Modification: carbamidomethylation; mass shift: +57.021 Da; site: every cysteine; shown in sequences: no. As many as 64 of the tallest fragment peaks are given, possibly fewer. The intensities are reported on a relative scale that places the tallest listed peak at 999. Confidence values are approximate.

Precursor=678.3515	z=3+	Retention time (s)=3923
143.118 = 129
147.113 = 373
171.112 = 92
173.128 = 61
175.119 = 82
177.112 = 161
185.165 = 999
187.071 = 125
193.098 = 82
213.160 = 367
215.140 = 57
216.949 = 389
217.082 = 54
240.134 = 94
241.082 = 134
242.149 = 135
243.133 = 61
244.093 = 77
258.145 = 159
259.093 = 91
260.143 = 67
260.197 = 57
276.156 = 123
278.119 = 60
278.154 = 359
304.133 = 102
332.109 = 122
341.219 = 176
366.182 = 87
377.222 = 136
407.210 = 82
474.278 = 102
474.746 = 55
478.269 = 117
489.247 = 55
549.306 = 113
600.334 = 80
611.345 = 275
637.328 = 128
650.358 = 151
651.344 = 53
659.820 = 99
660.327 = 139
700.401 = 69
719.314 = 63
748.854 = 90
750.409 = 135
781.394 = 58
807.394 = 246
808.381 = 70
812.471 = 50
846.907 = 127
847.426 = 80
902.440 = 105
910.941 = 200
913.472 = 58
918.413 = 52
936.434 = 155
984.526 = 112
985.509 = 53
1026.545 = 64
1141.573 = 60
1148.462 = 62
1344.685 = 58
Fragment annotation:
m/z 147.113: y1
m/z 278.154: y2
m/z 377.222: y3
m/z 478.269: y4
m/z 549.306: y5
m/z 807.394: y7
m/z 936.434: y8
m/z 781.394: y13++
m/z 910.941: y15++
m/z 213.160: b2
m/z 341.219: b3
m/z 984.526: b8
m/z 260.143: y2-H2O
m/z 902.440: y15-NH3++
m/z 185.165: a2
m/z 215.140: int. LE-CO
m/z 241.082: int. EE-H2O
m/z 242.149: int. LQ
m/z 243.133: int. LE
m/z 244.093: int. EN
m/z 259.093: int. EE
Top hit: VLQMLRENLEEEATVMK
Probability: 99%
Modified residues: none; Intensity explained: 49%; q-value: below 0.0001; Neutral mass: 2032.033 Da; Stretches of unproven order: V1-L2, L5-N8
Probable second peptide in the scan: SEDLYLYLGER, 2+, precursor 679.34. Ions: y1 175.119, b2 217.082, b3 332.109, y5 637.328, y6 750.409, y7 913.472

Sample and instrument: Sample organism: Bos taurus. Cleavage enzyme: trypsin. The instrument was Q Exactive HF, and the fragmentation method was HCD.